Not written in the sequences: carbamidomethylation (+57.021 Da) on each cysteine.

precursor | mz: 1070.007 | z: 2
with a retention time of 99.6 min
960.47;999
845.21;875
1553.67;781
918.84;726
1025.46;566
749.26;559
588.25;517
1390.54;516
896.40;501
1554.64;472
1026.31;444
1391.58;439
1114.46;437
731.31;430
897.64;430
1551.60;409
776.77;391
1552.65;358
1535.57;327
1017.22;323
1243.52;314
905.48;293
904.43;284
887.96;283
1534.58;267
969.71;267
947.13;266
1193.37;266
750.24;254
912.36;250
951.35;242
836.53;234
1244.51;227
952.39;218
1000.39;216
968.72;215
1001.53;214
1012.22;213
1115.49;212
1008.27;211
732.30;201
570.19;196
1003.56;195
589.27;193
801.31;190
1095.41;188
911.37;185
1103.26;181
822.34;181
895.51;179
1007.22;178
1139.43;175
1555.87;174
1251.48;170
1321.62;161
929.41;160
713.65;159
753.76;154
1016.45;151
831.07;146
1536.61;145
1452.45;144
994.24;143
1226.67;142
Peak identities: y5-H2O or b9++ at 570.19, y5 at 588.25, y5 M+1 at 589.27, b6-H2O at 731.31, b6 at 749.26, b6 M+1 at 750.24, y7 at 801.31, b7 at 896.40, y15++ at 905.48, y8-H2O at 911.37, y8-NH3 at 912.36, y8 at 929.41, y9 at 1000.39, b8-NH3 at 1008.27, b8 at 1025.46, b8 M+1 at 1026.31, y10 at 1114.46, y10 M+1 at 1115.49, b9 at 1139.43, b10-NH3 at 1193.37, y11 at 1243.52, y11 M+1 at 1244.51, y12 at 1390.54, y12 M+1 at 1391.58, b12 at 1452.45, b13-NH3 at 1534.58, b13 at 1551.60, b13 M+1 at 1552.65, y13 at 1553.67, y13 M+1 at 1554.64
Likeliest peptide: [+42.0106]-SAEQKYFENAQNVHFTLA
Chance of being right: 99%
Modifications: acetylation on the N-terminus
Monoisotopic mass: 2138.0069 Da
From protein: Uncharacterized oxidoreductase C26F1.07 (SPAC26F1.07, Q10494)
Protein positions: 2-19
Residues whose order the peaks leave open: S1-E3, Q4-K5, H14-A18

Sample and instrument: The origin of the sample is Schizosaccharomyces pombe OY26. Experimental condition: strain: oy26; material: whole cell lysate; extract: in-gel digest with AspN. Protease: Asp-N. Spectra from LTQ Orbitrap Elite, fragmentation method CID. MS2 resolution: low (0.5 m/z tolerance).